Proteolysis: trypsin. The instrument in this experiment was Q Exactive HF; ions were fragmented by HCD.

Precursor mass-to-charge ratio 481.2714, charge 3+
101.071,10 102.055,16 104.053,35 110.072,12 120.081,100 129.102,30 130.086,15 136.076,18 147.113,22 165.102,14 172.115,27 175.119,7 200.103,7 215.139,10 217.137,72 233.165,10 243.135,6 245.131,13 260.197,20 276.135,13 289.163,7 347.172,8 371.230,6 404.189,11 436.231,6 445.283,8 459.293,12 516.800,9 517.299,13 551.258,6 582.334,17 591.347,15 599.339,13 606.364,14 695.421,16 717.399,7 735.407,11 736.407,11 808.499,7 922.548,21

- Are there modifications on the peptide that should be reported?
  No reportable modification.

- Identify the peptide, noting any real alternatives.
  MLFQNLLHNALK (confidence 99%)

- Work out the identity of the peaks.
  101.071 [imm(Q)] | 104.053 [imm(M)] | 110.072 [imm(H)] | 120.081 [imm(F)] | 129.102 [y1-H2O+] | 130.086 [y1-NH3+] | 147.113 [y1+] | 217.137 [a2+] | 245.131 [b2+] | 260.197 [y2+] | 276.135 [FQ internal] | 436.231 [LHNA internal] | 517.299 [y9-NH3++] | 582.334 [y5+] | 599.339 [y10++] | 695.421 [y6+] | 808.499 [y7+] | 922.548 [y8+]
Further peaks fit a co-eluting peptide: KFTTLLEFAQLK/3 at m/z 480.28, with 459.293 [y4+] | 591.347 [b5+] | 606.364 [y5+] | 735.407 [y6+]